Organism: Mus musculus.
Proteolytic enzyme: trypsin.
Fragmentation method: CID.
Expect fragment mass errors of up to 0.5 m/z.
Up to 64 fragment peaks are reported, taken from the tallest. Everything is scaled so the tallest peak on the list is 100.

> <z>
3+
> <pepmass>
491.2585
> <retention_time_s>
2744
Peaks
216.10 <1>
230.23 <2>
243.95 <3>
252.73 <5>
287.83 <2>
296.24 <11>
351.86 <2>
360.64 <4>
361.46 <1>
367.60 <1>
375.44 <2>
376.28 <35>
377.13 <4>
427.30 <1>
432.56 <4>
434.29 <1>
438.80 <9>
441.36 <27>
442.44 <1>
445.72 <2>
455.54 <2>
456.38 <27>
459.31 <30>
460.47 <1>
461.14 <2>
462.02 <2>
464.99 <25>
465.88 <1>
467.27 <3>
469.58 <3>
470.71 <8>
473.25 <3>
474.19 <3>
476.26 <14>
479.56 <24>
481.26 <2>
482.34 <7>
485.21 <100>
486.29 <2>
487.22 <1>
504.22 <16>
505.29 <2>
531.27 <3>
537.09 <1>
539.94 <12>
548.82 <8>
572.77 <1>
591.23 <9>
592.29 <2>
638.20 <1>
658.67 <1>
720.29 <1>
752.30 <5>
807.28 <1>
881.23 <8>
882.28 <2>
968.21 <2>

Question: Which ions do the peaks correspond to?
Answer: {"y2^2": 252.73, "y3^2": 296.24, "y4^2": 360.64, "y1": 376.28, "b5^2": 441.36, "y6-H2O^2": 459.31, "y2": 504.22, "y2 13C": 505.29, "b7-H2O^2 or y7-NH3^2": 539.94, "y3": 591.23, "y3 13C": 592.29, "y4": 720.29, "b4": 752.30, "b5": 881.23, "b5 13C": 882.28, "b6": 968.21}

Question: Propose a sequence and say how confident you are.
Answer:
  (+229.16)-FC(+57.02)TNESQK(+229.16) 99%

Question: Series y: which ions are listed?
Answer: y1, y2, y3 and y4.

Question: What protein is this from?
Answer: Phospholysine phosphohistidine inorganic pyrophosphate phosphatase (Lhpp, Q9D7I5), residues 52 to 59.

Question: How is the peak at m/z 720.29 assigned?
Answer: At m/z 720.29: y4, corresponding to the last 4 residues (ESQK), charge 1+.